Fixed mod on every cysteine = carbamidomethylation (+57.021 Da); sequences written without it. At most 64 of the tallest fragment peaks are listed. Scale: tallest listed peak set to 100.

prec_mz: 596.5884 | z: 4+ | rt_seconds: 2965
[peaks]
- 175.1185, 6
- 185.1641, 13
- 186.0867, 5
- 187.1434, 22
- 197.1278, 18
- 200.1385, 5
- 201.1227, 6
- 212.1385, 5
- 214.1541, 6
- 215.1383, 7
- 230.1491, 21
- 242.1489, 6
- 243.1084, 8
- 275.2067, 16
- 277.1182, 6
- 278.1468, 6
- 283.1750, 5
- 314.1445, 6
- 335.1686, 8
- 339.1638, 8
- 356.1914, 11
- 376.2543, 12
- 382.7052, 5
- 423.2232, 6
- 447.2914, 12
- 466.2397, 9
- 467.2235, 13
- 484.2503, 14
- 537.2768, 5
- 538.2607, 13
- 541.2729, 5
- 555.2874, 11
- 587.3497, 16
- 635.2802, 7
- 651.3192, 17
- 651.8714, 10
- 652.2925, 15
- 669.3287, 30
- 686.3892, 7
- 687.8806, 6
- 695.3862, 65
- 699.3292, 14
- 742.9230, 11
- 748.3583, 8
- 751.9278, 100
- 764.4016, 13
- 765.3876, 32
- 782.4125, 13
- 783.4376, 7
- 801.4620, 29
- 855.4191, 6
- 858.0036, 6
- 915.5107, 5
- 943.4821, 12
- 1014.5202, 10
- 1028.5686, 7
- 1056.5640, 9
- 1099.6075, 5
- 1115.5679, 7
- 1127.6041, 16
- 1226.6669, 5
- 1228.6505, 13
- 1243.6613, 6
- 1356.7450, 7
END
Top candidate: QLNQANLVISEIRNETIATKK, 0.99
Matched intensity: 71%
Bonds covered: 13 of 20
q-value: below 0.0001
Protein: ATP synthase subunit b, chloroplastic (atpF, A0T0E9)
Location: 81-101
Stretches of unproven order: Q1-L2, I12-I17
What each peak is:
| m/z | ion |
|---|---|
| 275.2067 | y2 +KK |
| 376.2543 | y3 +T |
| 447.2914 | y4 +A |
| 587.3497 | y10(2+) |
| 651.8714 | y11(2+) +E |
| 695.3862 | y12(2+) +S |
| 751.9278 | y13(2+) +I |
| 801.4620 | y14(2+) +V |
| 858.0036 | y15(2+) +L |
| 242.1489 | b2 +QL |
| 356.1914 | b3 +N |
| 484.2503 | b4 +Q |
| 555.2874 | b5 +A |
| 669.3287 | b6 +N |
| 782.4125 | b7 +L |
| 742.9230 | y13-H2O(2+) |
| 339.1638 | b3-NH3 |
| 466.2397 | b4-H2O |
| 467.2235 | b4-NH3 |
| 537.2768 | b5-H2O |
| 538.2607 | b5-NH3 |
| 651.3192 | b6-H2O |
| 764.4016 | b7-H2O |
| 765.3876 | b7-NH3 |
| 214.1541 | a2 |
| 186.0867 | internal-AN |
| 187.1434 | internal-TI-CO |
| 197.1278 | internal-TI-H2O |
| 201.1227 | internal-IS |
| 212.1385 | internal-TK-H2O |
| 215.1383 | internal-TI |
| 230.1491 | internal-TK |
| 243.1084 | internal-NQ |
| 314.1445 | internal-NQA |

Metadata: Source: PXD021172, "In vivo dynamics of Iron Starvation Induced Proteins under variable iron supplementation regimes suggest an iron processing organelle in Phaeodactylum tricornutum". Source species: Phaeodactylum tricornutum. The sample was digested using trypsin. The peptides were measured on Q Exactive Plus.